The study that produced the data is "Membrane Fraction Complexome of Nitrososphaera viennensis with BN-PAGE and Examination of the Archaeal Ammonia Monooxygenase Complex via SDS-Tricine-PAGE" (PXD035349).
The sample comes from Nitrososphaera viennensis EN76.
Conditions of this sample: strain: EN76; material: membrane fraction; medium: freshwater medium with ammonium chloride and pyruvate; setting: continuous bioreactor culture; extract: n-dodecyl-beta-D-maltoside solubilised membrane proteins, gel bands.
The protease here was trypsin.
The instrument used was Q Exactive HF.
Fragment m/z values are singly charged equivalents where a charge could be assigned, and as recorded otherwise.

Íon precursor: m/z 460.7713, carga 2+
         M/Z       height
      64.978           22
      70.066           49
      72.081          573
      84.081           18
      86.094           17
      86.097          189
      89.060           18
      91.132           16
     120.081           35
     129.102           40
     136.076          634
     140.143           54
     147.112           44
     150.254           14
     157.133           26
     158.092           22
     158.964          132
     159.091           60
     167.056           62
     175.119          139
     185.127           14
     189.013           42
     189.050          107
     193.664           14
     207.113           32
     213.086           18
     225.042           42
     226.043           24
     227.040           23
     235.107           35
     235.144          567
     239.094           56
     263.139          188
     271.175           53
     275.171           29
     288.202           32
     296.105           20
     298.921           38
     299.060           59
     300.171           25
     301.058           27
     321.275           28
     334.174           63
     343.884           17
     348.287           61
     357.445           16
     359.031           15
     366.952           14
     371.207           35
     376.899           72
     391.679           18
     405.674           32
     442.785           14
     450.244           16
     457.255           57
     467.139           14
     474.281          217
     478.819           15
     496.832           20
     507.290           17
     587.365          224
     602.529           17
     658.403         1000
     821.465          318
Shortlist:
* VYAIWLR, probability 99%
Modified residues: none
Elemental formula: C46H69N11O9
Monoisotopic mass: 919.5280 Da
Share of listed intensity explained: 76%
Backbone bonds with an ion: 6 of 6
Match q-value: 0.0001
Source protein: ABC efflux transporter, permease protein, Drug Exporter-1 (DrugE1) Family (NVIE_025080, A0A060HUK5)
Residues: 13-19
Species: Nitrososphaera viennensis
Measured neutral mass: 919.528 Da
Order not shown by the fragments: none
Fragment annotation:
175.119 → y1 +R
288.202 → y2 +L
474.281 → y3 +W
587.365 → y4 +I
658.403 → y5 +A
821.465 → y6 +Y
263.139 → b2 +VY
334.174 → b3 +A
158.092 → y1-NH3
271.175 → y2-NH3
457.255 → y3-NH3
235.144 → a2
157.133 → AI-CO internal
185.127 → AI internal
207.113 → YA-CO internal
235.107 → YA internal
300.171 → IW internal
371.207 → AIW internal
72.081 → immonium V
86.097 → immonium L/I
136.076 → immonium Y
159.091 → immonium W